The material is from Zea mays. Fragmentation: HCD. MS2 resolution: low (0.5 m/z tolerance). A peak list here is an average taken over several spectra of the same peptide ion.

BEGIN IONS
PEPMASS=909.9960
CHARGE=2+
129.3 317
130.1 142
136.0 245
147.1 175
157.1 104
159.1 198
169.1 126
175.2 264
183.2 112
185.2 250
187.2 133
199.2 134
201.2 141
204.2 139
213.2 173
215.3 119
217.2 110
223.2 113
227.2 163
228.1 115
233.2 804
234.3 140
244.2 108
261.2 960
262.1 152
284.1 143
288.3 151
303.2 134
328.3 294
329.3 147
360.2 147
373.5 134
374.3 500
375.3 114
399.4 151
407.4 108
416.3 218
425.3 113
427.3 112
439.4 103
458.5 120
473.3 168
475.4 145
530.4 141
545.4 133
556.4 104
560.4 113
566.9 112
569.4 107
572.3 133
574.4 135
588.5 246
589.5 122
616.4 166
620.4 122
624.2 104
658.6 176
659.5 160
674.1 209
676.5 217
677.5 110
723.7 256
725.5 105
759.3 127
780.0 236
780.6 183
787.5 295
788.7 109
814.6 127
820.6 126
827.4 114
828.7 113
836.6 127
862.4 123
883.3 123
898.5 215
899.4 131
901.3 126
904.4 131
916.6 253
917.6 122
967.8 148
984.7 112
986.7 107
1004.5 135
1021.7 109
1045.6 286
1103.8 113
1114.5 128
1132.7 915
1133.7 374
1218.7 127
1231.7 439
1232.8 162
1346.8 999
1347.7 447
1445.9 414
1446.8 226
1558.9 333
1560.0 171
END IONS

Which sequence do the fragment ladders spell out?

The precursor at m/z 909.9960 with charge 2+ has a neutral mass of 1817.977 Da.

From a start of water plus a proton (19.018), the y ions read from the C-terminal end:
y1 147.1: +128.1 = K/Q
y2 303.2: +156.1 = R
y3 416.3: +113.1 = L/I
y4 545.4: +129.1 = E
y5 658.6: +113.2 = L/I
y6 787.5: +128.9 = E
y7 916.6: +129.1 = E
y8 1045.6: +129.0 = E
y9 1132.7: +87.1 = S
y10 1231.7: +99.0 = V
y11 1346.8: +115.1 = D
y12 1445.9: +99.1 = V
y13 1558.9: +113.0 = L/I
The whole peptide (MH+) lies 260.1 above the last y ion, matching possibly E + M, or F + L/I, or L/I + M(+15.99), or P + Y

b series read N-terminus first; origin at a proton (1.007):
b2 261.2: +260.2 = possibly E + M, or F + L/I, or L/I + M(+15.99), or P + Y
b3 374.3: +113.1 = L/I
b4 473.3: +99.0 = V
b5 588.5: +115.2 = D

These singly charged ions give only part of the sequence: {260.2}LVDVSEEELELR(K/Q). Read L as L or I.

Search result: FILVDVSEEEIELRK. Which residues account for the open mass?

260.2 = FI (calculated 260.152)
Its calculated mass is 1817.977 Da, and the precursor gives 1817.977.

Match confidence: almost certain
Annotated peaks: 129.3 [y1-H2O], 147.1 [y1], 233.2 [a2], 261.2 [b2], 303.2 [y2], 374.3 [b3], 375.3 [b3 isotope], 399.4 [y3-NH3], 416.3 [y3], 473.3 [b4], 545.4 [y4], 560.4 [a5], 566.9 [y9^2+], 588.5 [b5], 589.5 [b5 isotope], 616.4 [y10^2+], 658.6 [y5], 674.1 [y11^2+], 723.7 [y12^2+], 780.0 [y13^2+], 787.5 [y6], 788.7 [y6 isotope], 836.6 [y14^2+], 901.3 [prec-H2O^2+], 916.6 [y7], 917.6 [y7 isotope], 1045.6 [y8], 1132.7 [y9], 1133.7 [y9 isotope], 1231.7 [y10], 1232.8 [y10 isotope], 1346.8 [y11], 1347.7 [y11 isotope], 1445.9 [y12], 1446.8 [y12 isotope], 1558.9 [y13], 1560.0 [y13 isotope]